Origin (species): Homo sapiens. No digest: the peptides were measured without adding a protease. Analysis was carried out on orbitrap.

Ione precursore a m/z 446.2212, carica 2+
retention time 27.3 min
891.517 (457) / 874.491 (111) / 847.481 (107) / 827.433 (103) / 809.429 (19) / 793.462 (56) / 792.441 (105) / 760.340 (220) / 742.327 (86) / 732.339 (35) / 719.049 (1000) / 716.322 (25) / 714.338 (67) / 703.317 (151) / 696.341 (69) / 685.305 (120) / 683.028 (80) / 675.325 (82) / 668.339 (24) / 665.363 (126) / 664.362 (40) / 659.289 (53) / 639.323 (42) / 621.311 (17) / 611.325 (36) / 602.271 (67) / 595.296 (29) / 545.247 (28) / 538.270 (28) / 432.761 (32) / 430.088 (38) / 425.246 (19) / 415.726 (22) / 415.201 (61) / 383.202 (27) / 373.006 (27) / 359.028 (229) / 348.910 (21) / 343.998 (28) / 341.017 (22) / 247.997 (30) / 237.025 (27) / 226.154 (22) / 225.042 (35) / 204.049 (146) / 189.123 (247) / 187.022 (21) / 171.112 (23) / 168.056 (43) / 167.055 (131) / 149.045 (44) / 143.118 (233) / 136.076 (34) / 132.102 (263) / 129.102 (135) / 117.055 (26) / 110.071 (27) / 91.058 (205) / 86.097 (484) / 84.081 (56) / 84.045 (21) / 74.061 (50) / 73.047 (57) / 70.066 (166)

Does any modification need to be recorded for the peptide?
Yes - oxidation on M1.

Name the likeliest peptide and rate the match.
M(ox)PRGSGTGI
Confidence: very strong, 99%

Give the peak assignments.
86.10 [imm. L/I], 132.10 [y1], 189.12 [y2], 760.34 [b8], 70.07 [imm. P], 703.32 [b7], 685.31 [b7-H2O], 742.33 [b8-H2O], 675.33 [a7], 696.34 [b8-CH4SO], 602.27 [b6], 74.06 [imm. T], 639.32 [b7-CH4SO], 732.34 [a8], 538.27 [b6-CH4SO], 545.25 [b5], 171.11 [y2-H2O]

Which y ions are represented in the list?
y1 and y2.

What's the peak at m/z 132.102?
The peak at m/z 132.102 comes from y1, that is, the last residue (I), charge 1+.